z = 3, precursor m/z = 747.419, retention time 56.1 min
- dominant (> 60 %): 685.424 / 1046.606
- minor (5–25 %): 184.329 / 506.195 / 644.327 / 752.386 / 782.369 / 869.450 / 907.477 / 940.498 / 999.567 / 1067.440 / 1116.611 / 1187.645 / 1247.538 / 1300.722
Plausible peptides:
1. LPDFAKPSFLAIASPPSLAAAR, probability 0.60
Interpreted peaks: y_7 = 685.424; y_9 = 869.450; y_10 = 940.498; b_10 = 1116.611; b_11 = 1187.645; b_12 = 1300.722; b_7-NH3 = 752.386

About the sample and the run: The sample under study is from Vitis vinifera. Apoplastic fluid from vacuum-infiltrated leaves; proteins precipitated with ammonium acetate in methanol, separated by 1D gel into two fractions, in-gel trypsin digestion; nanoLC425 Eksigent coupled to a TripleTOF 6600, search against NCBI Vitis vinifera. Experimental condition: material: leaf apoplastic fluid; extract: apoplastic proteins, methanol/ammonium acetate precipitated, in-gel trypsin digest. Protein digestion was performed with trypsin. Mass spectrometer used: TripleTOF 6600.